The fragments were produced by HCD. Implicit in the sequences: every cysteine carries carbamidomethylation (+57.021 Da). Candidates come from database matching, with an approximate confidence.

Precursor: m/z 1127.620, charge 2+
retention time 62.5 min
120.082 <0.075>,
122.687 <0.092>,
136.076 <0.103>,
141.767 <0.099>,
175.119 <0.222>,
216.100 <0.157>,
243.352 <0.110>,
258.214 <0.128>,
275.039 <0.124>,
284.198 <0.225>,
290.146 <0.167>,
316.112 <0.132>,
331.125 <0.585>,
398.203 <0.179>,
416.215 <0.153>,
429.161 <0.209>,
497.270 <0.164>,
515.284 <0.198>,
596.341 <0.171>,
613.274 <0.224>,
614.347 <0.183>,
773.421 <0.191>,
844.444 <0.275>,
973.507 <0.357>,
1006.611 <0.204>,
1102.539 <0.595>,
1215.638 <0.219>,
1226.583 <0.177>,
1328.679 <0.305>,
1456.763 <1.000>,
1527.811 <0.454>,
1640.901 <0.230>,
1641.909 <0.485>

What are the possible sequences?
  GTTGVVVLAGALLEEAEQLLDR, very strong

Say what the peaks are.
175.12 → y1+
284.20 → internal VLA
290.15 → y2+
398.20 → b5-H2O+
416.22 → b5+
497.27 → b6-H2O+
515.28 → b6+
596.34 → b7-H2O+
614.35 → b7+
773.42 → y6+
844.44 → y7+
973.51 → y8+
1102.54 → y9+
1215.64 → y10+
1328.68 → y11+
1456.76 → y13+
1527.81 → y14+
1640.90 → y15+

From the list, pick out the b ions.
b5, b6 and b7.